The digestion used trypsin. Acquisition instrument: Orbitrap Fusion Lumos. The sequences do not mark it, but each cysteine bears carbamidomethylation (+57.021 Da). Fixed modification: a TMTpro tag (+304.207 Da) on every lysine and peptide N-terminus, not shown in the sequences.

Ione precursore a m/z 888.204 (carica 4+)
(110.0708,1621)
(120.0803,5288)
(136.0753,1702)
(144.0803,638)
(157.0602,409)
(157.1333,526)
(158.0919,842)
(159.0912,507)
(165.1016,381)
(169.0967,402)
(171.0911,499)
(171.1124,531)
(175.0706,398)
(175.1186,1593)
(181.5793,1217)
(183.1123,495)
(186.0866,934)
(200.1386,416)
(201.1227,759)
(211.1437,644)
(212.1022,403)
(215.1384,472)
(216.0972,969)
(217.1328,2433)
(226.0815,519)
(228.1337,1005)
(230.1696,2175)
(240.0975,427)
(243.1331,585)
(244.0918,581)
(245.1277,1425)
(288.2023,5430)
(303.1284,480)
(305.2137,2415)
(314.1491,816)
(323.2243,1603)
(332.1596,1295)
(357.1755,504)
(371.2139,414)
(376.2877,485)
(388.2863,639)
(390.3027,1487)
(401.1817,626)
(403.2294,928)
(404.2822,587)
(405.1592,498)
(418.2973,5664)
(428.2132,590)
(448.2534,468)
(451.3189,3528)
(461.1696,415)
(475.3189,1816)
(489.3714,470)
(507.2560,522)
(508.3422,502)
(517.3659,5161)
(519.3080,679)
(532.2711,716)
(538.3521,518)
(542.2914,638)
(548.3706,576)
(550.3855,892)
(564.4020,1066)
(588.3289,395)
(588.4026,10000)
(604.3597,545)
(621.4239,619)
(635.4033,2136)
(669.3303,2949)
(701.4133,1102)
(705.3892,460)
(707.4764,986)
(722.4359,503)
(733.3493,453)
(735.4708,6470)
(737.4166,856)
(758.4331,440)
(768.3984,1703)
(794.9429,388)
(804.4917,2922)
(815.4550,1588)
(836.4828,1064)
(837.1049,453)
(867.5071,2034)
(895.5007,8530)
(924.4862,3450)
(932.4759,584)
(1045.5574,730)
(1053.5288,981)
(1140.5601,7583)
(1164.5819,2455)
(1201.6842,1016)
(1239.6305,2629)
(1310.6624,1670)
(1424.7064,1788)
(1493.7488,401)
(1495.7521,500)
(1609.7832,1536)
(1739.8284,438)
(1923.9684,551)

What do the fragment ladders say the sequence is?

From precursor m/z 888.204 and charge 4+, the neutral mass comes to 3548.787 Da.

The y series is read from the C-terminus and starts from water plus a proton (19.018):
y1 175.1186: +156.1008 = R
y2 288.2023: +113.0837 = L/I
y3 403.2294: +115.0271 = D
y4 532.2711: +129.0417 = E
y5 669.3303: +137.0592 = H
y6 768.3984: +99.0681 = V
y(n) 924.4862: +156.0878 = a gap that may be R, or G + V (this step gives no order)
y(n) 1053.5288: +129.0426 = E
y(n) 1140.5601: +87.0313 = S
y(n) 1239.6305: +99.0704 = V
y(n) 1310.6624: +71.0319 = A
y(n) 1424.7064: +114.0440 = N
y(n) 1495.7521: +71.0457 = A
y(n) 1609.7832: +114.0311 = N
From the last y ion up to MH+: 1940.01 = unidentified residues

In the b series, reading runs from the N-terminus and begins at a proton (1.007):
b1 418.2973: +417.2900 = L/I with the terminal +304.21
b2 517.3659: +99.0686 = V
b3 588.4026: +71.0367 = A
b4 735.4708: +147.0682 = F
b5 895.5007: +160.0299 = C(+57.02)

Joining the ladders at b 895.5007 and y 1609.7832: 1045.52 = unidentified residues

So far the sequence reads LVAFC[1045.52]NANAVSE[156.0878]VHEDLR, with masses in place of the unread parts. L is written for L/I.

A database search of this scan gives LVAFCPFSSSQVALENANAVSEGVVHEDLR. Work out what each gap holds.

1045.52 Da is PFSSSQVALE, whose residues add up to 1045.508.
156.0878 Da is GV, whose residues add up to 156.090.
Peptide mass: 3548.789 Da (calculated).

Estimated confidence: 99%
Fragment matches: 110.0708 (imm. H), 120.0803 (imm. F), 157.0602 (internal SS-H2O), 158.0919 (y1-NH3), 171.1124 (internal VA), 175.0706 (internal SS), 175.1186 (y1), 186.0866 (internal NA), 200.1386 (internal QV-CO), 215.1384 (internal LE-CO), 216.0972 (internal SQ), 217.1328 (internal PF-CO), 226.0815 (internal EN-H2O), 228.1337 (internal QV), 243.1331 (internal LE), 244.0918 (internal EN), 245.1277 (internal PF), 288.2023 (y2), 303.1284 (internal SSQ), 305.2137 (whole tag), 314.1491 (internal PFS-H2O), 332.1596 (internal PFS), 357.1755 (internal LEN), 390.3027 (a1), 403.2294 (y3), 405.1592 (internal FCP), 418.2973 (b1), 428.2132 (internal ALEN), 489.3714 (a2), 517.3659 (b2), 532.2711 (y4), 588.4026 (b3), 669.3303 (y5), 707.4764 (a4), 735.4708 (b4), 768.3984 (y6), 867.5071 (a5), 895.5007 (b5), 924.4862 (y8), 1053.5288 (y9), 1140.5601 (y10), 1239.6305 (y11), 1310.6624 (y12), 1424.7064 (y13), 1495.7521 (y14), 1609.7832 (y15), 1923.9684 (b15-NH3)
Looks chimeric with: VAPADGFSDLAMQVMTSPSK (3+), giving 451.3189 (y1), 475.3189 (b2), 538.3521 (y2), 635.4033 (y3), 722.4359 (y4), 758.4331 (b5), 815.4550 (b6), 1164.5819 (b9)